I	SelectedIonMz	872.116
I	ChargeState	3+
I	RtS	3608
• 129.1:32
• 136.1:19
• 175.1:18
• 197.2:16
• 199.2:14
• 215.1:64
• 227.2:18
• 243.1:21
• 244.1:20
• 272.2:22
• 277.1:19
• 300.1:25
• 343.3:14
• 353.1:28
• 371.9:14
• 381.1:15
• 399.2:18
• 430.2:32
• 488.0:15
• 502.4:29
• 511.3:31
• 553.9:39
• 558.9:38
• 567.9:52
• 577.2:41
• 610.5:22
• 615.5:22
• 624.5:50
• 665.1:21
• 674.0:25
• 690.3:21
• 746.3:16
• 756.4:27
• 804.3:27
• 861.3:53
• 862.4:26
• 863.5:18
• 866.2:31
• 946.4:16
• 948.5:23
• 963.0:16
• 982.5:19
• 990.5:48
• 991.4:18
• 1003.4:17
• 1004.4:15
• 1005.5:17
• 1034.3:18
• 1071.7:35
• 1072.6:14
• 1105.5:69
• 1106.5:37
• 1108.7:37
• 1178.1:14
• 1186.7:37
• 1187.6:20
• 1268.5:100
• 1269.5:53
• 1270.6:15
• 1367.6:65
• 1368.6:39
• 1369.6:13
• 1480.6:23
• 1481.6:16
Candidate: ELGVNQDKHLIVYDEGNLFSAPR
Confidence: very strong, 99%
Chemical formula: C116H180N32O37 | Intensity explained: 67% | Residues whose order the peaks leave open: E1-L2, N5-D7, K8-H9, G16-N17
Peak labels: y1 at 175.1, y2 at 272.2, y3 at 343.3, y4 at 430.2, y5 at 577.2, y6 at 690.3, y8 at 861.3, y9 at 990.5, y10 at 1105.5, y11 at 1268.5, y12 at 1367.6, y13 at 1480.6, y19²⁺ at 1108.7, y21²⁺ at 1186.7, b2 at 243.1, b3 at 300.1, b4 at 399.2, b7 at 756.4, b9²⁺ at 511.3, b10²⁺ at 567.9, b11²⁺ at 624.5, b12²⁺ at 674.0, b17²⁺ at 963.0, b4-H2O at 381.1, b9-H2O at 1003.4, b11-H2O²⁺ at 615.5, b13-H2O²⁺ at 746.3, a2 at 215.1, y21-NH3²⁺ or y21-H2O²⁺ at 1178.1, immonium Y at 136.1, y8 isotope at 862.4, y9 isotope at 991.4, y10 isotope at 1106.5, y11 isotope at 1269.5, y12 isotope at 1368.6, y13 isotope at 1481.6

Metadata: Digestion was done with trypsin. Acquired on Orbitrap Fusion with HCD. Expect fragment mass errors of up to 0.5 m/z.